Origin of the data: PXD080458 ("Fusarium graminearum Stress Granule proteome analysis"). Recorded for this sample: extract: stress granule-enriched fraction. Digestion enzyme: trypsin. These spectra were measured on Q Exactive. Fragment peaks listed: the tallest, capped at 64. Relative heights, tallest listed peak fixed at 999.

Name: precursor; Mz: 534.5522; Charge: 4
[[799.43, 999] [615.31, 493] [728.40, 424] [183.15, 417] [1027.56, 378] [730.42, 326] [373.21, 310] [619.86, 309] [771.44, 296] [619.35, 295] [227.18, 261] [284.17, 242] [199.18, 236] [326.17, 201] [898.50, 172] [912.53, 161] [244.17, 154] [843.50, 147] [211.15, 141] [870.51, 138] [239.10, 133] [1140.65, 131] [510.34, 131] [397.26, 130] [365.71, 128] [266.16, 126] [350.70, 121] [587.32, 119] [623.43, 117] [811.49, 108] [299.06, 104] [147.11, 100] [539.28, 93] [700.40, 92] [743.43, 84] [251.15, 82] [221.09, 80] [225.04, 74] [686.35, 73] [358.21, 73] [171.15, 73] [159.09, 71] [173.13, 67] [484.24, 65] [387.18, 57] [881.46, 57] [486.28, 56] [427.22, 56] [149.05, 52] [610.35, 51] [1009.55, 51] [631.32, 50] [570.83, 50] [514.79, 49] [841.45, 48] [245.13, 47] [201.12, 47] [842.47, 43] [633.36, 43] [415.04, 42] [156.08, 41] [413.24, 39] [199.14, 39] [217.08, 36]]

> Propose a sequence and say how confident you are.
1) SLREEIAVPLDTGMLLLHK 0.99

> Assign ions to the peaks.
y1 +K (147.11); y2 +H (284.17); y3 +L (397.26); y4 +L (510.34); y5 +L (623.43); y7 +GM (811.49); y8 +T (912.53); y9 +D (1027.56); y10 +L (1140.65); y10++ (570.83); y11++ +P (619.35); y11+++ (413.24); b2 +SL (201.12); b5 +REE (615.31); b6 +I (728.40); b7 +A (799.43); b8 +V (898.50); y2-H2O (266.16); y9-H2O (1009.55); y11-H2O++ (610.35); a2 (173.13); a5 (587.32); a6 (700.40); a7 (771.44); a8 (870.51); PL-CO internal (183.15); PL internal (211.15); DT internal (217.08); LH internal (251.15); PLD internal (326.17); MLL internal (358.21); PLDT internal (427.22); PLDTG internal (484.24); y11++ M+1 (619.86)
Further peaks fit a co-eluting peptide: ILLPFIPEK, 2+, precursor 535.34. Ions: b2 (227.18); y3 (373.21); y5 (633.36); y6 (730.42); y7 (843.50)